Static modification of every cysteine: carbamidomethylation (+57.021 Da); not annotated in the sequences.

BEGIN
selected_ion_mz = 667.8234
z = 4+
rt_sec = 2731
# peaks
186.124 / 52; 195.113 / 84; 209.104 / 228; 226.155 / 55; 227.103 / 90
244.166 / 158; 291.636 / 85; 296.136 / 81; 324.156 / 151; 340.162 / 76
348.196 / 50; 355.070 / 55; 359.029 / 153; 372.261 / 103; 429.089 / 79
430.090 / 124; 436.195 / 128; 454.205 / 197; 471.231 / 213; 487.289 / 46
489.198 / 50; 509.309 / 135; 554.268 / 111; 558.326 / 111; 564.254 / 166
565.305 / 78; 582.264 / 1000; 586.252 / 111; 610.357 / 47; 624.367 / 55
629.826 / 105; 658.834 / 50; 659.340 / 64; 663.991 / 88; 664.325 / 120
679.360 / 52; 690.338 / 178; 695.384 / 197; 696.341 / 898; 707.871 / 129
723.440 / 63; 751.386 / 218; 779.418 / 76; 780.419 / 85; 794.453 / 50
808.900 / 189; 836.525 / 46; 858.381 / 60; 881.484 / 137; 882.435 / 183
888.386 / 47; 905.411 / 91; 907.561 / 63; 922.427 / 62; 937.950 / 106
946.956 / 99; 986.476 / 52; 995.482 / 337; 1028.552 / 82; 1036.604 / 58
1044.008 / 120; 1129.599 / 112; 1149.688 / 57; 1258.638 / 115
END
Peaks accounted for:
244.17 → y2 +PK
372.26 → y3 +K
487.29 → y4 +D
558.33 → y5 +A
695.38 → y6 +H
348.20 → y6^2
794.45 → y7 +V
881.48 → y8 +S
1028.55 → y9 +F
1129.60 → y10 +T
565.31 → y10^2
1258.64 → y11 +E
629.83 → y11^2
679.36 → y12^2 +V
707.87 → y13^2 +G
751.39 → y14^2 +S
808.90 → y15^2 +D
882.44 → y16^2 +F
946.96 → y17^2 +E
995.48 → y18^2 +P
663.99 → y18^3
1044.01 → y19^2 +P
696.34 → y19^3
209.10 → b2 +AH
296.14 → b3 +S
454.21 → b5 +SA
582.26 → b6 +Q
291.64 → b6^2
340.16 → b7^2 +P
905.41 → b9 +PE
226.16 → y2-H2O
937.95 → y17-H2O^2
986.48 → y18-H2O^2
436.20 → b5-H2O
564.25 → b6-H2O
888.39 → b9-NH3
554.27 → a6
195.11 → int(PP)
227.10 → int(PE)
324.16 → int(PPE)
489.20 → int(PEFD)
586.25 → int(PPEFD)
664.33 → y18^3 M+1
Matches:
1. AHSSAQPPEFDSGVETFSVHADKPK | 99%
Theoretical neutral mass: 2667.2565 Da
Share of listed intensity explained: 79%
Bond coverage: 21 of 24
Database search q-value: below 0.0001
Precursor neutral mass: 2667.264 Da

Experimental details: The biological material was derived from Cricetulus griseus. Experimental condition: strain: CHO-K1GS (non-antibody producing); material: cell pellet; medium: CD FortiCHO with 4 mM L-glutamine; treatment: cycloheximide before harvest; dose: 100 µg/ml for 5 min; time: 96 h (exponential phase). Peptides were produced with trypsin as the protease. MS instrument: Orbitrap Eclipse | fragmentation: HCD.